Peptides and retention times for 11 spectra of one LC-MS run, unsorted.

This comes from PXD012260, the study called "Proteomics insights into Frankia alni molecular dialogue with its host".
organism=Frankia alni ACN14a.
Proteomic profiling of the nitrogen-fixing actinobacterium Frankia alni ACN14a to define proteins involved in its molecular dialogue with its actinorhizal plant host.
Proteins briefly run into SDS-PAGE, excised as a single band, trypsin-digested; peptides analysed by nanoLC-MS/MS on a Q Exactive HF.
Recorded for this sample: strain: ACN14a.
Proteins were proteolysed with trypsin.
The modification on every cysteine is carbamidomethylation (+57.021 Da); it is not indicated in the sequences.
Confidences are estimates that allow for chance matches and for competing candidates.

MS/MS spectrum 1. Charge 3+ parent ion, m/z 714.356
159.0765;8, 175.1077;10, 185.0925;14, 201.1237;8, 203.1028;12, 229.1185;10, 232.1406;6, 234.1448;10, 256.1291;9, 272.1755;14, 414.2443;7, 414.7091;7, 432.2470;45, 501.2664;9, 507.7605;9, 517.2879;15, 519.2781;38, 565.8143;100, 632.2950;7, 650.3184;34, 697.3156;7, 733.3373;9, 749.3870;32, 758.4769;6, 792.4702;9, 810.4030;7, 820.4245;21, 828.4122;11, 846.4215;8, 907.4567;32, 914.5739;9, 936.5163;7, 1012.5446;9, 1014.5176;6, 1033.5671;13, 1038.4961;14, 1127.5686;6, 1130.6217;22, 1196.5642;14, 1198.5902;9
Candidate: TTASAAETLVSAMSAVMSPTSK
Confidence: 0.99
Fragment ions:
159.0765;8 (internal AS), 175.1077;10 (a2), 185.0925;14 (b2-H2O), 201.1237;8 (unknown), 203.1028;12 (b2), 229.1185;10 (unknown), 232.1406;6 (unknown), 234.1448;10 (y2), 256.1291;9 (b3-H2O), 272.1755;14 (unknown), 414.2443;7 (unknown), 414.7091;7 (unknown), 432.2470;45 (y4), 501.2664;9 (y5-H2O), 507.7605;9 (unknown), 517.2879;15 (unknown), 519.2781;38 (y5), 565.8143;100 (unknown), 632.2950;7 (b7), 650.3184;34 (y6), 697.3156;7 (unknown), 733.3373;9 (b8), 749.3870;32 (y7), 758.4769;6 (unknown), 792.4702;9 (unknown), 810.4030;7 (unknown), 820.4245;21 (y8), 828.4122;11 (b9-H2O), 846.4215;8 (b9), 907.4567;32 (y9), 914.5739;9 (unknown), 936.5163;7 (unknown), 1012.5446;9 (unknown), 1014.5176;6 (b11-H2O), 1033.5671;13 (unknown), 1038.4961;14 (y10), 1127.5686;6 (unknown), 1130.6217;22 (unknown), 1196.5642;14 (y12), 1198.5902;9 (unknown)
Elution time: 60.0 minutes

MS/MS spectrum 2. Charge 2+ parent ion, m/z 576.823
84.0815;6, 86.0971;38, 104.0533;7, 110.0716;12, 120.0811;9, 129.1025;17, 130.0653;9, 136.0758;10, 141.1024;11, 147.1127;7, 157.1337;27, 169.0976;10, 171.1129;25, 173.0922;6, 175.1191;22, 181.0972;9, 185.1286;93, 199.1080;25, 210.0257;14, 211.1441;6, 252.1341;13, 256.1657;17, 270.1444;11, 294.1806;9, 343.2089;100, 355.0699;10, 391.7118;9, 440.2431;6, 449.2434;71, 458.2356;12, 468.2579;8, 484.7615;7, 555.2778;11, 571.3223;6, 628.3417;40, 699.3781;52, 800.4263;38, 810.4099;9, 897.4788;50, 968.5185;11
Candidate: LAAPTAGLDPAR
Confidence: 0.99
Fragment ions:
84.0815;6 (unknown), 86.0971;38 (imm(L/I)), 104.0533;7 (unknown), 110.0716;12 (unknown), 120.0811;9 (unknown), 129.1025;17 (unknown), 130.0653;9 (unknown), 136.0758;10 (unknown), 141.1024;11 (internal AP-CO), 147.1127;7 (unknown), 157.1337;27 (a2), 169.0976;10 (internal AP), 171.1129;25 (internal GL), 173.0922;6 (internal TA), 175.1191;22 (y1), 181.0972;9 (internal PT-H2O), 185.1286;93 (b2), 199.1080;25 (internal PT), 210.0257;14 (unknown), 211.1441;6 (unknown), 252.1341;13 (internal APT-H2O), 256.1657;17 (b3), 270.1444;11 (internal APT), 294.1806;9 (unknown), 343.2089;100 (y3), 355.0699;10 (unknown), 391.7118;9 (y8-H2O^2), 440.2431;6 (y9-H2O^2), 449.2434;71 (y9^2), 458.2356;12 (y4), 468.2579;8 (unknown), 484.7615;7 (y10^2), 555.2778;11 (internal PTAGLD), 571.3223;6 (y5), 628.3417;40 (y6), 699.3781;52 (y7), 800.4263;38 (y8), 810.4099;9 (unknown), 897.4788;50 (y9), 968.5185;11 (y10)
Elution time: 34.9 minutes

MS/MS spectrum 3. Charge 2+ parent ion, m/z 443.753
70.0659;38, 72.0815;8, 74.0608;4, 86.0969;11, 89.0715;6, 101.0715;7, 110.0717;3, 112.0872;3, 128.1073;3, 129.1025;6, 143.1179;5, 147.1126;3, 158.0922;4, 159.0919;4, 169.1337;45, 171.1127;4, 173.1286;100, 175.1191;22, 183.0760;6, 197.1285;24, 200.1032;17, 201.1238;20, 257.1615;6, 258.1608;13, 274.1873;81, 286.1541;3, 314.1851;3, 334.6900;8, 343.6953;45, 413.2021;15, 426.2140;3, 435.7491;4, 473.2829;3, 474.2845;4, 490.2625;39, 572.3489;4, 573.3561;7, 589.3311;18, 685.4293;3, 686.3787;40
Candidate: TVPVTDVR
Confidence: 0.99
Fragment ions:
70.0659;38 (imm(P)), 72.0815;8 (imm(V)), 74.0608;4 (a1), 86.0969;11 (unknown), 89.0715;6 (unknown), 101.0715;7 (unknown), 110.0717;3 (unknown), 112.0872;3 (imm(R-NH3)), 128.1073;3 (unknown), 129.1025;6 (unknown), 143.1179;5 (unknown), 147.1126;3 (unknown), 158.0922;4 (y1-NH3), 159.0919;4 (unknown), 169.1337;45 (internal VP-CO), 171.1127;4 (unknown), 173.1286;100 (a2), 175.1191;22 (y1), 183.0760;6 (unknown), 197.1285;24 (internal VP), 200.1032;17 (unknown), 201.1238;20 (b2), 257.1615;6 (y2-NH3), 258.1608;13 (unknown), 274.1873;81 (y2), 286.1541;3 (unknown), 314.1851;3 (unknown), 334.6900;8 (y6-H2O^2), 343.6953;45 (y6^2), 413.2021;15 (internal PVTD), 426.2140;3 (unknown), 435.7491;4 (unknown), 473.2829;3 (unknown), 474.2845;4 (unknown), 490.2625;39 (y4), 572.3489;4 (unknown), 573.3561;7 (unknown), 589.3311;18 (y5), 685.4293;3 (unknown), 686.3787;40 (y6)
Elution time: 22.7 minutes

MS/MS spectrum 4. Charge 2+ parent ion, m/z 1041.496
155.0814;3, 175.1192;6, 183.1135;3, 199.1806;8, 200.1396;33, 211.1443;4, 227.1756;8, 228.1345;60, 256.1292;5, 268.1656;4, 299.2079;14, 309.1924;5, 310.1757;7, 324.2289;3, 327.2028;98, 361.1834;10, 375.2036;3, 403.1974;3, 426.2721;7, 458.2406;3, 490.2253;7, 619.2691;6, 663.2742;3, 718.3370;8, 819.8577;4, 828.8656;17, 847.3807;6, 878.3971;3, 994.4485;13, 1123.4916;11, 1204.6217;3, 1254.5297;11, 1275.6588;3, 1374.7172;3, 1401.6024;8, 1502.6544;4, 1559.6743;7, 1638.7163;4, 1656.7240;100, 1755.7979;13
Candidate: NLVVPGTFMEFEVEEGER
Confidence: 0.99
Fragment ions:
155.0814;3 (internal PG), 175.1192;6 (y1), 183.1135;3 (unknown), 199.1806;8 (unknown), 200.1396;33 (a2), 211.1443;4 (unknown), 227.1756;8 (unknown), 228.1345;60 (b2), 256.1292;5 (internal PGT), 268.1656;4 (unknown), 299.2079;14 (a3), 309.1924;5 (b3-H2O), 310.1757;7 (b3-NH3), 324.2289;3 (unknown), 327.2028;98 (b3), 361.1834;10 (y3), 375.2036;3 (unknown), 403.1974;3 (internal PGTF), 426.2721;7 (b4), 458.2406;3 (unknown), 490.2253;7 (y4), 619.2691;6 (y5), 663.2742;3 (unknown), 718.3370;8 (y6), 819.8577;4 (y14-H2O^2), 828.8656;17 (y14^2), 847.3807;6 (y7), 878.3971;3 (y15^2), 994.4485;13 (y8), 1123.4916;11 (y9), 1204.6217;3 (unknown), 1254.5297;11 (y10), 1275.6588;3 (unknown), 1374.7172;3 (unknown), 1401.6024;8 (y11), 1502.6544;4 (y12), 1559.6743;7 (y13), 1638.7163;4 (y14-H2O), 1656.7240;100 (y14), 1755.7979;13 (y15)
Elution time: 57.7 minutes

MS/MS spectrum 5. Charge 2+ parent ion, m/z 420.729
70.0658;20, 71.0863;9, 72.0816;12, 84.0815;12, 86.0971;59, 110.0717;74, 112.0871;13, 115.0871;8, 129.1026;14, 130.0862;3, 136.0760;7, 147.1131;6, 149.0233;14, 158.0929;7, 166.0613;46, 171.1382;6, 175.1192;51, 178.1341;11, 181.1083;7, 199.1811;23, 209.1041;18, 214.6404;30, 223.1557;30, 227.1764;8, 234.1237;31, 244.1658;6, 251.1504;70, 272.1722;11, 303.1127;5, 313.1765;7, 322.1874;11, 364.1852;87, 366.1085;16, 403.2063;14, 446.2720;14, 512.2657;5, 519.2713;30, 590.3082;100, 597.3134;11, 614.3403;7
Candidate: LHAACLR
Confidence: 0.98
Fragment ions:
70.0658;20 (unknown), 71.0863;9 (unknown), 72.0816;12 (unknown), 84.0815;12 (unknown), 86.0971;59 (imm(L/I)), 110.0717;74 (imm(H)), 112.0871;13 (imm(R-NH3)), 115.0871;8 (unknown), 129.1026;14 (unknown), 130.0862;3 (unknown), 136.0760;7 (unknown), 147.1131;6 (unknown), 149.0233;14 (unknown), 158.0929;7 (y1-NH3), 166.0613;46 (unknown), 171.1382;6 (unknown), 175.1192;51 (y1), 178.1341;11 (unknown), 181.1083;7 (internal HA-CO), 199.1811;23 (unknown), 209.1041;18 (internal HA), 214.6404;30 (unknown), 223.1557;30 (a2), 227.1764;8 (unknown), 234.1237;31 (unknown), 244.1658;6 (unknown), 251.1504;70 (b2), 272.1722;11 (unknown), 303.1127;5 (internal AAC), 313.1765;7 (unknown), 322.1874;11 (b3), 364.1852;87 (y6^2), 366.1085;16 (unknown), 403.2063;14 (unknown), 446.2720;14 (unknown), 512.2657;5 (unknown), 519.2713;30 (y4), 590.3082;100 (y5), 597.3134;11 (unknown), 614.3403;7 (unknown)
Elution time: 14.1 minutes

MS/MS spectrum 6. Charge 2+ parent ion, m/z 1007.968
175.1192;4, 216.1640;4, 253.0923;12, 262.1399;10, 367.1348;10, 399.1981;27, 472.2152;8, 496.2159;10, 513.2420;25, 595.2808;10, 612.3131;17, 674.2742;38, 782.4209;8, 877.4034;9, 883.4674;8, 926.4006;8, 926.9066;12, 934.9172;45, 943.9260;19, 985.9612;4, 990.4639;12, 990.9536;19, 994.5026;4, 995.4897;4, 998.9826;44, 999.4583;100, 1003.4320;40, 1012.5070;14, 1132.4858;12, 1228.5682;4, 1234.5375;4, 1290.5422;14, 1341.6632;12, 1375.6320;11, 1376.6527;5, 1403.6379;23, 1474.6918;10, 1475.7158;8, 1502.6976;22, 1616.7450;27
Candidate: RGEESDITDETGIVNHDK
Confidence: 0.99
Fragment ions:
175.1192;4 (unknown), 216.1640;4 (unknown), 253.0923;12 (internal HD), 262.1399;10 (y2), 367.1348;10 (internal NHD), 399.1981;27 (y3), 472.2152;8 (b4), 496.2159;10 (y4-NH3), 513.2420;25 (y4), 595.2808;10 (y5-NH3), 612.3131;17 (y5), 674.2742;38 (b6), 782.4209;8 (y7), 877.4034;9 (b16^2), 883.4674;8 (y8), 926.4006;8 (b17-NH3^2), 926.9066;12 (b17-NH3^2 M+1), 934.9172;45 (b17^2), 943.9260;19 (unknown), 985.9612;4 (unknown), 990.4639;12 (unknown), 990.9536;19 (unknown), 994.5026;4 (y9-H2O), 995.4897;4 (y9-NH3), 998.9826;44 (unknown), 999.4583;100 (parent-NH3^2), 1003.4320;40 (b9), 1012.5070;14 (y9), 1132.4858;12 (b10), 1228.5682;4 (y11), 1234.5375;4 (unknown), 1290.5422;14 (b12), 1341.6632;12 (y12), 1375.6320;11 (a13), 1376.6527;5 (unknown), 1403.6379;23 (b13), 1474.6918;10 (unknown), 1475.7158;8 (unknown), 1502.6976;22 (b14), 1616.7450;27 (b15)
Elution time: 25.6 minutes

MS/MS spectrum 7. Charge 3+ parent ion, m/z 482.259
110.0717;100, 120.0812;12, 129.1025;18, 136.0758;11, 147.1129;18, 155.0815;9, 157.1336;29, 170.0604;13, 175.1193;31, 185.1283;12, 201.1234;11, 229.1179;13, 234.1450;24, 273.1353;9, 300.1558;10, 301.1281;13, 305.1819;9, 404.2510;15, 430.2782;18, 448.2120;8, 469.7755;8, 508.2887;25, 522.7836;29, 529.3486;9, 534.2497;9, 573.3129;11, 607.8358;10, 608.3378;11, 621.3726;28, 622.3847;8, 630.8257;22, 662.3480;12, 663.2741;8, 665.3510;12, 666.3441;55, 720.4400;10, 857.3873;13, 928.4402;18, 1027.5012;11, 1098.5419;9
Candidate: IADEDRLLDVASK
Confidence: 0.99
Fragment ions:
110.0717;100 (unknown), 120.0812;12 (unknown), 129.1025;18 (y1-H2O), 136.0758;11 (unknown), 147.1129;18 (y1), 155.0815;9 (unknown), 157.1336;29 (a2), 170.0604;13 (unknown), 175.1193;31 (unknown), 185.1283;12 (b2), 201.1234;11 (unknown), 229.1179;13 (unknown), 234.1450;24 (y2), 273.1353;9 (unknown), 300.1558;10 (b3), 301.1281;13 (unknown), 305.1819;9 (y3), 404.2510;15 (y4), 430.2782;18 (unknown), 448.2120;8 (unknown), 469.7755;8 (unknown), 508.2887;25 (unknown), 522.7836;29 (unknown), 529.3486;9 (unknown), 534.2497;9 (unknown), 573.3129;11 (y10^2), 607.8358;10 (unknown), 608.3378;11 (unknown), 621.3726;28 (unknown), 622.3847;8 (unknown), 630.8257;22 (y11^2), 662.3480;12 (unknown), 663.2741;8 (unknown), 665.3510;12 (unknown), 666.3441;55 (y12^2), 720.4400;10 (unknown), 857.3873;13 (unknown), 928.4402;18 (unknown), 1027.5012;11 (unknown), 1098.5419;9 (unknown)
Elution time: 37.6 minutes

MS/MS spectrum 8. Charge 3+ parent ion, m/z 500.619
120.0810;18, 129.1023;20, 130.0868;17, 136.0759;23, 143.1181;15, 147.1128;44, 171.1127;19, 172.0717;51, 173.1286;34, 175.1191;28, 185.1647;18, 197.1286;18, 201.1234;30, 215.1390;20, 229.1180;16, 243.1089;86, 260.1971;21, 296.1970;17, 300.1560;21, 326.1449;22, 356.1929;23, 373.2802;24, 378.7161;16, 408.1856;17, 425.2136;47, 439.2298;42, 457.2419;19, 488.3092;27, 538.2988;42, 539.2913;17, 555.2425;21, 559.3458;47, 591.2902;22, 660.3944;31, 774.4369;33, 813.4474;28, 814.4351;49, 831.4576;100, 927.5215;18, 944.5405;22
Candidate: NGAITVLGNTADLIK
Confidence: 0.99
Fragment ions:
120.0810;18 (unknown), 129.1023;20 (y1-H2O), 130.0868;17 (y1-NH3), 136.0759;23 (unknown), 143.1181;15 (internal LG-CO), 147.1128;44 (y1), 171.1127;19 (internal LG), 172.0717;51 (b2), 173.1286;34 (internal TV-CO), 175.1191;28 (unknown), 185.1647;18 (unknown), 197.1286;18 (internal IT-H2O), 201.1234;30 (internal TV), 215.1390;20 (internal IT), 229.1180;16 (internal DL), 243.1089;86 (b3), 260.1971;21 (y2), 296.1970;17 (unknown), 300.1560;21 (internal ADL), 326.1449;22 (unknown), 356.1929;23 (b4), 373.2802;24 (y3), 378.7161;16 (y7-H2O^2), 408.1856;17 (unknown), 425.2136;47 (unknown), 439.2298;42 (b5-H2O), 457.2419;19 (b5), 488.3092;27 (y4), 538.2988;42 (b6-H2O), 539.2913;17 (unknown), 555.2425;21 (unknown), 559.3458;47 (y5), 591.2902;22 (unknown), 660.3944;31 (y6), 774.4369;33 (y7), 813.4474;28 (y8-H2O), 814.4351;49 (y8-NH3), 831.4576;100 (y8), 927.5215;18 (y9-NH3), 944.5405;22 (y9)
Elution time: 53.8 minutes

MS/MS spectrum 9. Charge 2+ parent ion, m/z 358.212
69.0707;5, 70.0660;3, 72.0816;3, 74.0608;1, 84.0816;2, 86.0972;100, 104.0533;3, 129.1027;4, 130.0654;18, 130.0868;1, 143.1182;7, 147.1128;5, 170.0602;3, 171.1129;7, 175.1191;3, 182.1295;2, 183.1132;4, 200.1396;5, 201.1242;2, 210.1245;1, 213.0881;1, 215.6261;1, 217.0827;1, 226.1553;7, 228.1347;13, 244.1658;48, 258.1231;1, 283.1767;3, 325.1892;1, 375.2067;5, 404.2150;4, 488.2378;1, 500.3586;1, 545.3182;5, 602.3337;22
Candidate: IGGLMPK
Confidence: 0.99
Fragment ions:
69.0707;5 (unknown), 70.0660;3 (imm(P)), 72.0816;3 (unknown), 74.0608;1 (unknown), 84.0816;2 (imm(K-NH3)), 86.0972;100 (imm(L/I)), 104.0533;3 (imm(M)), 129.1027;4 (y1-H2O), 130.0654;18 (unknown), 130.0868;1 (y1-NH3), 143.1182;7 (a2), 147.1128;5 (y1), 170.0602;3 (unknown), 171.1129;7 (b2), 175.1191;3 (unknown), 182.1295;2 (unknown), 183.1132;4 (unknown), 200.1396;5 (a3), 201.1242;2 (unknown), 210.1245;1 (b3-H2O), 213.0881;1 (unknown), 215.6261;1 (unknown), 217.0827;1 (unknown), 226.1553;7 (y2-H2O), 228.1347;13 (b3), 244.1658;48 (y2), 258.1231;1 (unknown), 283.1767;3 (unknown), 325.1892;1 (unknown), 375.2067;5 (y3), 404.2150;4 (unknown), 488.2378;1 (unknown), 500.3586;1 (unknown), 545.3182;5 (unknown), 602.3337;22 (y6)
Elution time: 28.8 minutes

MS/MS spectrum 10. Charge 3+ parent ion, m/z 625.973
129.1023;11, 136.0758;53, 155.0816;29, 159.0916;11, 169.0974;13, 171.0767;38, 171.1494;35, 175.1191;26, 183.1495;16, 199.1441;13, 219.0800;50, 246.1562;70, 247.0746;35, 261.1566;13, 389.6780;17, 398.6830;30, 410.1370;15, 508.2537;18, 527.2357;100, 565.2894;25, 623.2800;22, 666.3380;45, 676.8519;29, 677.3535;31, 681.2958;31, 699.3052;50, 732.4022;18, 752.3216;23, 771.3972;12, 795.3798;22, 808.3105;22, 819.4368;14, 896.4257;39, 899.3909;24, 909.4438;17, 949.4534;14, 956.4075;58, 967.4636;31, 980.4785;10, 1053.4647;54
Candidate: DGREPGSPLATETGFWR
Confidence: 0.99
Fragment ions:
129.1023;11 (unknown), 136.0758;53 (unknown), 155.0816;29 (unknown), 159.0916;11 (imm(W)), 169.0974;13 (unknown), 171.0767;38 (unknown), 171.1494;35 (unknown), 175.1191;26 (y1), 183.1495;16 (unknown), 199.1441;13 (unknown), 219.0800;50 (unknown), 246.1562;70 (unknown), 247.0746;35 (unknown), 261.1566;13 (unknown), 389.6780;17 (b8-H2O^2), 398.6830;30 (b8^2), 410.1370;15 (unknown), 508.2537;18 (unknown), 527.2357;100 (unknown), 565.2894;25 (y4), 623.2800;22 (unknown), 666.3380;45 (y5), 676.8519;29 (unknown), 677.3535;31 (unknown), 681.2958;31 (b7-H2O), 699.3052;50 (b7), 732.4022;18 (unknown), 752.3216;23 (unknown), 771.3972;12 (unknown), 795.3798;22 (y6), 808.3105;22 (unknown), 819.4368;14 (unknown), 896.4257;39 (y7), 899.3909;24 (unknown), 909.4438;17 (b9), 949.4534;14 (y8-H2O), 956.4075;58 (unknown), 967.4636;31 (y8), 980.4785;10 (b10), 1053.4647;54 (unknown)
Elution time: 48.1 minutes

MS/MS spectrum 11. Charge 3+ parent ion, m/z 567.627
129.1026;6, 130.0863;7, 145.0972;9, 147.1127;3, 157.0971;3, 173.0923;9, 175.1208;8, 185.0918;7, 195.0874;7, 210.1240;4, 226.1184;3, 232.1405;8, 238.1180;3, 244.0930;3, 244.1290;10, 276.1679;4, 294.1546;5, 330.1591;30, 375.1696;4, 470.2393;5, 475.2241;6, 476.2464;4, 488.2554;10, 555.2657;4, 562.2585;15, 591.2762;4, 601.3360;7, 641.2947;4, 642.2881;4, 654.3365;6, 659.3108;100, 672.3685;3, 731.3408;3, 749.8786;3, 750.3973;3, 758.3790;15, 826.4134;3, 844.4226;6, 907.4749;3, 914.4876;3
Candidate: TAAMLIADGVVPSNEGR
Confidence: 0.99
Fragment ions:
129.1026;6 (internal GV-CO), 130.0863;7 (unknown), 145.0972;9 (a2), 147.1127;3 (unknown), 157.0971;3 (internal GV), 173.0923;9 (b2), 175.1208;8 (y1), 185.0918;7 (internal PS), 195.0874;7 (unknown), 210.1240;4 (unknown), 226.1184;3 (b3-H2O), 232.1405;8 (y2), 238.1180;3 (y4^2), 244.0930;3 (internal NE), 244.1290;10 (b3), 276.1679;4 (unknown), 294.1546;5 (unknown), 330.1591;30 (y6^2), 375.1696;4 (b4), 470.2393;5 (b5-H2O), 475.2241;6 (y4), 476.2464;4 (unknown), 488.2554;10 (b5), 555.2657;4 (unknown), 562.2585;15 (y5), 591.2762;4 (unknown), 601.3360;7 (b6), 641.2947;4 (y6-H2O), 642.2881;4 (y6-NH3), 654.3365;6 (unknown), 659.3108;100 (y6), 672.3685;3 (b7), 731.3408;3 (unknown), 749.8786;3 (unknown), 750.3973;3 (unknown), 758.3790;15 (y7), 826.4134;3 (b9-H2O), 844.4226;6 (b9), 907.4749;3 (unknown), 914.4876;3 (unknown)
Elution time: 48.8 minutes